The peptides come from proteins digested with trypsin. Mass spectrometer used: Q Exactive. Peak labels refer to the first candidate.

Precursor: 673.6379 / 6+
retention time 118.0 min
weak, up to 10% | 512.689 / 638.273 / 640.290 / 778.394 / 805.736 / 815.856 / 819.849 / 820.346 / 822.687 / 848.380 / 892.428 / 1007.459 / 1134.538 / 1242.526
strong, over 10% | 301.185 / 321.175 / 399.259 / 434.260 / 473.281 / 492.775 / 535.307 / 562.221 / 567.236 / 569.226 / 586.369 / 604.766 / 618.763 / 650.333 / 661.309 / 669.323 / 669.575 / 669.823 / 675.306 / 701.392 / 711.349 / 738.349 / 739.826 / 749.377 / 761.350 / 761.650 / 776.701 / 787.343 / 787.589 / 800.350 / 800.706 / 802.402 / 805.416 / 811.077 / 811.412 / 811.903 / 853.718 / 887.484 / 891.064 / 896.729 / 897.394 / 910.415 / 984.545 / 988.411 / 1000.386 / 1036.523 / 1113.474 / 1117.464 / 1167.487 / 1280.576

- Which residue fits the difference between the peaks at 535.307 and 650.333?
  Difference 115.026, in line with aspartate (D) (residue mass 115.027).

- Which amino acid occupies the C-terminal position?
  Lysine, symbol K.

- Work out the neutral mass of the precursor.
  4035.784 Da, obtained as 6 × (m/z − 1.00728).

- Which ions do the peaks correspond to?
  321.175	y3
434.260	y4
535.307	y5
562.221	b9^2
618.763	b10^2
650.333	y6
675.306	b11^2
738.349	y19^3
739.826	b12^2
776.701	y20^3
778.394	y7
819.849	b13^2
820.346	b13^2 iso1
822.687	b21^3
853.718	y22^3
892.428	y8
896.729	y23^3
1007.459	y9
1167.487	y10
1280.576	y11

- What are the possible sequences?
  VHKEC[Carbamidomethyl]C[Carbamidomethyl]HGDLLEC[Carbamidomethyl]ADDRADLAKYIC[Carbamidomethyl]DNQDTISSK
Assignment confidence: 99%
Lower-ranked matches: none

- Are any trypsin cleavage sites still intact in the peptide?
  Yes, 3: after K3, R17 and K22.

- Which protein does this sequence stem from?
  Albumin (ALB, P02769, Bos taurus), residues 264 to 297.

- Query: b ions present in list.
  b9, b10, b11, b12, b13 and b21.